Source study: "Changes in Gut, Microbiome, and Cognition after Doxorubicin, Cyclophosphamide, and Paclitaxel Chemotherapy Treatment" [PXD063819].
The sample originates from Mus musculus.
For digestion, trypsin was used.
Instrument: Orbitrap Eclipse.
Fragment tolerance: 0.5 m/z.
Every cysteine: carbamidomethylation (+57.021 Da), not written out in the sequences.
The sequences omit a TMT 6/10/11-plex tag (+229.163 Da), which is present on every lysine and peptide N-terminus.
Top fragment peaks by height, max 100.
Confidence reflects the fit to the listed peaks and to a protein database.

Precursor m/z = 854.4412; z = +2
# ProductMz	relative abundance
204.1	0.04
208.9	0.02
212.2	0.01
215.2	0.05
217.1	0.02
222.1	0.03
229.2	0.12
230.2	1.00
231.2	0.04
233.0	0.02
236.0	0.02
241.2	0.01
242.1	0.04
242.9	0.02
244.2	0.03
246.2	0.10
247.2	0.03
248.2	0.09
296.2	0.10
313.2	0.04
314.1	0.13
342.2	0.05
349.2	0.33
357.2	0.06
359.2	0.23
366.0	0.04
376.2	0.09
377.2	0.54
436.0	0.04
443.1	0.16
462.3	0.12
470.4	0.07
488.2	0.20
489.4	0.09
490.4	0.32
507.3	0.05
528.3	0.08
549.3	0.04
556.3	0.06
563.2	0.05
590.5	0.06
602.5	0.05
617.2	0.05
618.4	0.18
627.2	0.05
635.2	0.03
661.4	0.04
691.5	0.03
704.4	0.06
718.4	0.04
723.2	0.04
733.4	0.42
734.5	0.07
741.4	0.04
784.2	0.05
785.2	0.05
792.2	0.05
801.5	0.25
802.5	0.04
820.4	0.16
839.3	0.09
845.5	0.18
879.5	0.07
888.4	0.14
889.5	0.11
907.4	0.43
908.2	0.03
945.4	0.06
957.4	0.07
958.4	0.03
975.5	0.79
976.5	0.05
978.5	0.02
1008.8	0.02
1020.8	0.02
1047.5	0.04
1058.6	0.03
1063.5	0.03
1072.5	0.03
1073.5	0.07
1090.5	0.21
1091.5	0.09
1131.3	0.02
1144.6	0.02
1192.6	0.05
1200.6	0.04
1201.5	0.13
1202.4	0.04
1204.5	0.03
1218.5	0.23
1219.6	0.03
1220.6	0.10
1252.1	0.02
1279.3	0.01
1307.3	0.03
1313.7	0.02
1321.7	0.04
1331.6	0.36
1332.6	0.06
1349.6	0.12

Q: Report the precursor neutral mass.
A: 1706.868 Da = 2 × (m/z − 1.00728).

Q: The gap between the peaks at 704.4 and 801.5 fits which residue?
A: The separation is 97.1, consistent with proline (P) at residue mass 97.1.

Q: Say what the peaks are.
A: 246.2 -> y2 +AR, 359.2 -> y3 +L, 617.2 -> y5 +EE, 704.4 -> y6 +S, 801.5 -> y7 +P, 888.4 -> y8 +S, 975.5 -> y9 +S, 1090.5 -> y10 +D, 1218.5 -> y11 +Q, 1331.6 -> y12 +L, 377.2 -> b1 +F, 490.4 -> b2 +L, 618.4 -> b3 +Q, 733.4 -> b4 +D, 820.4 -> b5 +S, 907.4 -> b6 +S, 1220.6 -> b9 +PSE, 1349.6 -> b10 +E, 229.2 -> y2-NH3, 342.2 -> y3-NH3, 1072.5 -> y10-H2O, 1200.6 -> y11-H2O, 1201.5 -> y11-NH3, 349.2 -> a1, 462.3 -> a2, 590.5 -> a3, 1063.5 -> a8, 1192.6 -> a9, 1321.7 -> a10, 488.2 -> y4 or y9++, 845.5 -> precursor-H2O++, 734.5 -> b4 13C, 1202.4 -> y11-NH3 13C, 1219.6 -> y11 13C

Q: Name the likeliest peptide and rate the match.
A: FLQDSSPSEELAR
P(correct): 0.99